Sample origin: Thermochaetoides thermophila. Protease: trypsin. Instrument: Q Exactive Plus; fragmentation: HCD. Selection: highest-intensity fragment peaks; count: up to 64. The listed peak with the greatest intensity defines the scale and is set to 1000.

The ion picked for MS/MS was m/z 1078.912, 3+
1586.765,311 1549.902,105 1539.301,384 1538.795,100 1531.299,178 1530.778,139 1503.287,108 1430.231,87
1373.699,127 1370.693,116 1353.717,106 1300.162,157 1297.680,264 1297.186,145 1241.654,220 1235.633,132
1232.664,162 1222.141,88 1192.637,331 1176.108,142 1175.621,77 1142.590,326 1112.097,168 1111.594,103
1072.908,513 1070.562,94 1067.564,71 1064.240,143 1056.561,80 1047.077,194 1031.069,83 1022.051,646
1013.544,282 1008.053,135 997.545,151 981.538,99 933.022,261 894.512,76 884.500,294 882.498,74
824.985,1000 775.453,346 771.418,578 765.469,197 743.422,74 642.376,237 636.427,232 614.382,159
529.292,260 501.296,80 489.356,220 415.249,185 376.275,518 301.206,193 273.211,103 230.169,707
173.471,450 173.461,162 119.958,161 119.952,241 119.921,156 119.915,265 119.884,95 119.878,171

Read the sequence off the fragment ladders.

A neutral mass of 3233.714 Da follows from the precursor at m/z 1078.912 with charge 3+.

Reading from the C-terminal end, the y series starts at water plus a proton (19.018):
y1 376.275: +357.257 = K(+229.16)
y2 489.356: +113.081 = L/I
y3 636.427: +147.071 = F
y4 765.469: +129.042 = E
y5 894.512: +129.043 = E
y6 981.538: +87.026 = S
y8 1192.637: +211.099 = a gap, perhaps N + P
y9 1549.902: +357.265 = K(+229.16)
Spacing between the final y ion and MH+: 1684.82 = an unresolved gap

Here is the b series, read from the N-terminus and starting from a proton (1.007):
b1 301.206: +300.199 = A with the terminal +229.16
b2 415.249: +114.043 = N
b3 529.292: +114.043 = N
b4 642.376: +113.084 = L/I
b5 771.418: +129.042 = E
b6 884.500: +113.082 = L/I
b7 1013.544: +129.044 = E
b8 1142.590: +129.046 = E
b9 1241.654: +99.064 = V
b10 1370.693: +129.039 = E
b12 1586.765: +216.072 = a gap, perhaps D + T, or E + S

From b 1586.765, y 1549.902 and the neutral mass: 99.06 = V

Together the steps give [+229.1629]-ANNLELEEVE(216.072 Da)VK[+229.1629](211.099 Da)SEEFLK[+229.1629], with each open stretch written as its mass. Any L could be I.

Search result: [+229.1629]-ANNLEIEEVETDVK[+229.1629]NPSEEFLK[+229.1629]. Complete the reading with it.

TD accounts for the 216.072 gap (calc. 216.075).
NP accounts for the 211.099 gap (calc. 211.096).
Total: 3233.728 Da calculated, 3233.714 Da from the precursor.

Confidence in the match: 0.99
Ion assignments:
376.275	y1+
489.356	y2+
636.427	y3+
765.469	y4+
894.512	y5+
981.538	y6+
1192.637	y8+
1549.902	y9+
775.453	y9++
824.985	y10++
882.498	y11++
933.022	y12++
997.545	y13++
1047.077	y14++
1111.594	y15++
1232.664	y17++
1297.186	y18++
1353.717	y19++
301.206	b1+
415.249	b2+
529.292	b3+
642.376	b4+
771.418	b5+
884.500	b6+
1013.544	b7+
1142.590	b8+
1241.654	b9+
1370.693	b10+
1586.765	b12+
1022.051	b14++
1235.633	b18++
1300.162	b19++
1373.699	b20++
1430.231	b21++
1175.621	y8-NH3+
1070.562	b15-NH3++
273.211	a1+
501.296	a3+
614.382	a4+
743.422	a5+
1072.908	parent-H2O+++
230.169	intact tag
1112.097	y15++ iso1
1297.680	y18++ iso1